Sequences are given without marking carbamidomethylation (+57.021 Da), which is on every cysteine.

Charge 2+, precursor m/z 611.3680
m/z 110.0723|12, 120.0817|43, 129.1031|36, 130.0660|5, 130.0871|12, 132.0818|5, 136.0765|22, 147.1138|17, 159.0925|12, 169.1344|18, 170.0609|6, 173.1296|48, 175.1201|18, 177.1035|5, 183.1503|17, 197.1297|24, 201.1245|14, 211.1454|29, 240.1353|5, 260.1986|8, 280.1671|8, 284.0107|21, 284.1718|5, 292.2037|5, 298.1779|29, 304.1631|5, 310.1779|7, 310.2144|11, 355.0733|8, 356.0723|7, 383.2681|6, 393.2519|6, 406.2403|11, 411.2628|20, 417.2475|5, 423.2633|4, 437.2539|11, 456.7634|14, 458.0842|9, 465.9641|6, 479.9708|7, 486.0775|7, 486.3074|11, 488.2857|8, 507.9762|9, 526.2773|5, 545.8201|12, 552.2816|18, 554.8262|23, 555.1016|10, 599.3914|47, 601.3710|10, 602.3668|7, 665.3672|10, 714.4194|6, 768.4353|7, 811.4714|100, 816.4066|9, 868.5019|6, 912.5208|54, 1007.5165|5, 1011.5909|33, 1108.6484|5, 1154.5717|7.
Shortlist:
* LPVTPDLPTLR (confidence 99%)
PTMs: none
Calculated mass: 1220.7129 Da
Error: +7.0 ppm
Explained intensity: 60%
Backbone bonds with an ion: 8 of 10
Residues whose order the peaks leave open: P8-L10
Peaks accounted for: y1 +R (175.1201), y4 +PTL (486.3074), y5 +L (599.3914), y6 +D (714.4194), y7 +P (811.4714), y7^2 (406.2403), y8 +T (912.5208), y8^2 (456.7634), y9 +V (1011.5909), y10 +P (1108.6484), y10^2 (554.8262), b2 +LP (211.1454), b3 +V (310.2144), b4 +T (411.2628), y10-H2O^2 (545.8201), b3-H2O (292.2037), b4-H2O (393.2519), a2 (183.1503), a4 (383.2681), precursor-H2O^2 (602.3668), internal PV-CO (169.1344), internal VT-CO (173.1296), internal PV (197.1297), internal VT (201.1245), internal PVT-H2O (280.1671), internal PVT (298.1779)

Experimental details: The sample originates from Homo sapiens. How were the ions fragmented? By HCD.